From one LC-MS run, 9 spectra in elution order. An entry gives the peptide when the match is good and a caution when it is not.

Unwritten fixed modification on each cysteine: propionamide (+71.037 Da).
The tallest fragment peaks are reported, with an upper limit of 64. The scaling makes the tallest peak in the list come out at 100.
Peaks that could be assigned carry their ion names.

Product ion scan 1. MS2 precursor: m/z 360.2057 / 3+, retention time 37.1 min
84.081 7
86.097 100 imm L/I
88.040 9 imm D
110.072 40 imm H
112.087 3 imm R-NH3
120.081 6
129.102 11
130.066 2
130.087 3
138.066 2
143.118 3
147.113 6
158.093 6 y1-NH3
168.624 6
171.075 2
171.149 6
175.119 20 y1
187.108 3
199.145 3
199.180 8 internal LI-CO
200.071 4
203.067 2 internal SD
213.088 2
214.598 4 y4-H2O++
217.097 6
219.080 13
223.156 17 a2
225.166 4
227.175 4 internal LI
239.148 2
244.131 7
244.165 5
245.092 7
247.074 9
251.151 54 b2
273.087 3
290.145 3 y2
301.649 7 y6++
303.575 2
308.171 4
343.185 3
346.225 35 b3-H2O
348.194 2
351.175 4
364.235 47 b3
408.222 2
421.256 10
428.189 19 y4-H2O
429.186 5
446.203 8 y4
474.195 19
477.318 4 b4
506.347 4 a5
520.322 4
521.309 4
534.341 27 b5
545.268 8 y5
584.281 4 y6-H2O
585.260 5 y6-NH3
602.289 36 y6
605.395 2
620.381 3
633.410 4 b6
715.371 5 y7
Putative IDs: {"HLIIGVS[Dehydrated]SDR": 0.40, "HLIIGVSS[Dehydrated]DR": 0.40, "HLIIGVSSD[Dehydrated]R": 0.05}

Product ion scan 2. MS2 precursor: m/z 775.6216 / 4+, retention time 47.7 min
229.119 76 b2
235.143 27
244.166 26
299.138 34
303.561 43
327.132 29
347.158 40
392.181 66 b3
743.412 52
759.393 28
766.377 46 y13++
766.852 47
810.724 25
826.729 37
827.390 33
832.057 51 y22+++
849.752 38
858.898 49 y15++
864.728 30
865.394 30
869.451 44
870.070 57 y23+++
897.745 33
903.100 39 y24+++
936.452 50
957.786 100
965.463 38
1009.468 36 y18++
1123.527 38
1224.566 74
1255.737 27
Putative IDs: {"DLYVNPNHQTSLGQERPVDQEM[Oxidation]GDLAR at M+1": 0.80, "something unlisted": 0.20}

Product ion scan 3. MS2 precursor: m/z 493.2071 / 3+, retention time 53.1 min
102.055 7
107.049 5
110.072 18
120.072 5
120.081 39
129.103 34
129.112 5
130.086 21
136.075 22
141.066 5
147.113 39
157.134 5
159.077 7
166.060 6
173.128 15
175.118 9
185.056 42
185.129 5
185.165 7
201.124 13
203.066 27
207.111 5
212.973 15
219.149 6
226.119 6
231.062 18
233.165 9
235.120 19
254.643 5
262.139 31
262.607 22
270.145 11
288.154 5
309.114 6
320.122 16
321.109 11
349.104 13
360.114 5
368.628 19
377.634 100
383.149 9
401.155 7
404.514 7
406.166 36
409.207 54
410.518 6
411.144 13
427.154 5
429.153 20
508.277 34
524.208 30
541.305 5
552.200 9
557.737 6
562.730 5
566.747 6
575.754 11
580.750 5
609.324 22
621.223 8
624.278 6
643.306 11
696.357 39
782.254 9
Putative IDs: no confident match

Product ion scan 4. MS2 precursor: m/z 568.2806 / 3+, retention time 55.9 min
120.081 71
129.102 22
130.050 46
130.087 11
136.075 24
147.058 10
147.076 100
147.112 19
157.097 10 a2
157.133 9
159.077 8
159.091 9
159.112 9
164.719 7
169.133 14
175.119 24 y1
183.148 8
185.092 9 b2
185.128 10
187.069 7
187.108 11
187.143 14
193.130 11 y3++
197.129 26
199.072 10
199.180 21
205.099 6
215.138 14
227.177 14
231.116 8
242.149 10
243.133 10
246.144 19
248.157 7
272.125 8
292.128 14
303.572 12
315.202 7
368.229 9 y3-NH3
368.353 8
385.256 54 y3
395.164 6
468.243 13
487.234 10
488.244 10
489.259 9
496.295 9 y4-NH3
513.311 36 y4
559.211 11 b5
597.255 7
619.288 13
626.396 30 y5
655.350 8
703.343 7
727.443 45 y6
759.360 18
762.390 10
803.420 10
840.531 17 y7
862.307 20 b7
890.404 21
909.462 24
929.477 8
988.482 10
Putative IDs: {"SPEACCELTLQPLR at M+1": 0.99}

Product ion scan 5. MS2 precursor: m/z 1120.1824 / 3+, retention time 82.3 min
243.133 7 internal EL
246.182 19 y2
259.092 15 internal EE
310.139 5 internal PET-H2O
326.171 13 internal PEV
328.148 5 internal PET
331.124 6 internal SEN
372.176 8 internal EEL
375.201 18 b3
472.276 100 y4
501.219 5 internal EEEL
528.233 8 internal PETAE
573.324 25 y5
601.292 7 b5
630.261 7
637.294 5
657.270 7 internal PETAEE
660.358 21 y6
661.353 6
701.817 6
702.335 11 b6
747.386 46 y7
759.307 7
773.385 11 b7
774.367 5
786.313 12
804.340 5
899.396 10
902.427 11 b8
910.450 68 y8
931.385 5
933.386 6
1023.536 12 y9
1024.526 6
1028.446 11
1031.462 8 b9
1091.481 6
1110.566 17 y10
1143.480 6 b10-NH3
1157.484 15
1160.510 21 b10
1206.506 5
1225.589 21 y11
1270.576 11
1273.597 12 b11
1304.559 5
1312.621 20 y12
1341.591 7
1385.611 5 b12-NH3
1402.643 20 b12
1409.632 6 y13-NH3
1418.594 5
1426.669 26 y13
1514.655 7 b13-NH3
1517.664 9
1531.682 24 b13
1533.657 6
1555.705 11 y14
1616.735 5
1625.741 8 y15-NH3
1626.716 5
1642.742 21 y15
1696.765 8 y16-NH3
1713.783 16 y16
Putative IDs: {"INFPETAEEELEEIASENSDSIYSSTPEVK at M+1": 0.99}

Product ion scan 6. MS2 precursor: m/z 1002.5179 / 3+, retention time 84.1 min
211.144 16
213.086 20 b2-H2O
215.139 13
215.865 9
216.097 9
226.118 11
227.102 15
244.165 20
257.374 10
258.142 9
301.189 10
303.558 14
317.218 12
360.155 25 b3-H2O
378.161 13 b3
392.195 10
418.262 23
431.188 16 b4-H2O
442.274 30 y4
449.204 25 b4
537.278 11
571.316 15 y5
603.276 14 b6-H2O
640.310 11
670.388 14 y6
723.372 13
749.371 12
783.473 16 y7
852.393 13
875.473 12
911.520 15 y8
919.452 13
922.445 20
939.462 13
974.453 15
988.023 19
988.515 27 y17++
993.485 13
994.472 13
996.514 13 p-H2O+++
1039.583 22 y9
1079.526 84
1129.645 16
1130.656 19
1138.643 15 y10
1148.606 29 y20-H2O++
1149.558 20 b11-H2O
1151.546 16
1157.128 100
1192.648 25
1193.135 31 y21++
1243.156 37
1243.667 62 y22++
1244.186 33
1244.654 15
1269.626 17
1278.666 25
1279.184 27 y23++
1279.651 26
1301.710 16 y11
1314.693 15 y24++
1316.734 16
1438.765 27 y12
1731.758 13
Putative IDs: {"ETFAATAPQLHSN[Deamidated]VVHYVQQIVEPLGR": 0.35, "ETFAATAPQLHSNVVHYVQQIVEPLGR at M+1": 0.20, "ETFAATAPQ[Deamidated]LHSNVVHYVQQIVEPLGR": 0.10, "something unlisted": 0.35}

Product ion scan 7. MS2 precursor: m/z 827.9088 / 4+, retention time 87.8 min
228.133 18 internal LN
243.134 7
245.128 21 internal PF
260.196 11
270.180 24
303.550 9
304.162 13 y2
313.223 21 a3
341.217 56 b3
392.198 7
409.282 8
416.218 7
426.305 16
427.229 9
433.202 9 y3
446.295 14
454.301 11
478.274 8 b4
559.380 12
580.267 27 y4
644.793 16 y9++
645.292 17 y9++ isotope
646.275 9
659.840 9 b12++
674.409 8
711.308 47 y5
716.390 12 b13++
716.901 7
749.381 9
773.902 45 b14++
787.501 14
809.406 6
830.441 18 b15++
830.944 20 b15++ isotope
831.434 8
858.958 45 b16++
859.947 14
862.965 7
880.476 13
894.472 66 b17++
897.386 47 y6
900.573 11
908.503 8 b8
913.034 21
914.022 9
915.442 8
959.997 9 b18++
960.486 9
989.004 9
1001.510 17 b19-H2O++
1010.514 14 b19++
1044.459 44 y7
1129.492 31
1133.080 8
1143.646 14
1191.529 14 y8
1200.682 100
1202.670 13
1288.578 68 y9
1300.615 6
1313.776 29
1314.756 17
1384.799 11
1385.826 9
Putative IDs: {"LLNHIM[Oxidation]AVTTHALDIGAMTPFFWMFEER at M+1": 0.99}

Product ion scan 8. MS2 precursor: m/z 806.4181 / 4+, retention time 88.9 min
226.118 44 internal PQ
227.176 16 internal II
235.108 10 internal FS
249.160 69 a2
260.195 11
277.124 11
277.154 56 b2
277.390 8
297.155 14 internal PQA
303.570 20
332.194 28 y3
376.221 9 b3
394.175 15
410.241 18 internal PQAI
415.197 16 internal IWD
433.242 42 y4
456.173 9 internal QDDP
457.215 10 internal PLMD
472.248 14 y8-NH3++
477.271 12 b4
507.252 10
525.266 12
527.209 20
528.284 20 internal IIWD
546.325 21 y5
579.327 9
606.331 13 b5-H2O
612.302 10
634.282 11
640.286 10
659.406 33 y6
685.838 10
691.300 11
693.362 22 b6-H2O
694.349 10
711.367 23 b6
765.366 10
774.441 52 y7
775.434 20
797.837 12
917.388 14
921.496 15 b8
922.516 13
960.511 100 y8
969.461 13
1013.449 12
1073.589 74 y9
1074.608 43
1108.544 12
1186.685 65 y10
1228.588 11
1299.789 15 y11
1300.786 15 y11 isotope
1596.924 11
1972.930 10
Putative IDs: {"YLVTFSPLMDTQDDPQAIIIWDILTGQK at M+1": 0.98}

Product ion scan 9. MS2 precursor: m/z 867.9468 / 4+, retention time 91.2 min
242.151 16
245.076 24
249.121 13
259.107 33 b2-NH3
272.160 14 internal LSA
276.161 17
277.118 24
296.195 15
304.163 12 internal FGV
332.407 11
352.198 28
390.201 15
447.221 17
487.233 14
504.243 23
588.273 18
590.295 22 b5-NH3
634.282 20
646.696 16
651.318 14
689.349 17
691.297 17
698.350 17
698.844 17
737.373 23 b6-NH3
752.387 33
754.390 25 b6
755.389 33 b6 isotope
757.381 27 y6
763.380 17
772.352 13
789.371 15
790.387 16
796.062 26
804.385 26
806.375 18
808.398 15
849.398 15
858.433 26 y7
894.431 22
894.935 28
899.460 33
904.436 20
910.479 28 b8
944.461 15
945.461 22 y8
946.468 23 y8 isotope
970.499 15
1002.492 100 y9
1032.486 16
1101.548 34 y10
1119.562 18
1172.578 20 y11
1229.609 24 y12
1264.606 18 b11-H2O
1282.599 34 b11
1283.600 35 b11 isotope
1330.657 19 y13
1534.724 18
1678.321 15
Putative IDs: {"QFAFLFGVDEQLLSALVMGATGAVGSTYNYLGK at M+1": 0.90}

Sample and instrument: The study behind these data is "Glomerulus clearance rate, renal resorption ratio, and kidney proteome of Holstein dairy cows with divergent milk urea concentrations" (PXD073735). Derived from Bos taurus. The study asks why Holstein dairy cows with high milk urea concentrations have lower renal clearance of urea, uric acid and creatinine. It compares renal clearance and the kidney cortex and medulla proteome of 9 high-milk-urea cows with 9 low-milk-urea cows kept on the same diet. Conditions of this sample: strain: German Holstein; material: kidney cortex and medulla; medium: total mixed ration, 15% crude protein. Digest: trypsin. Instrument used: Q Exactive HF.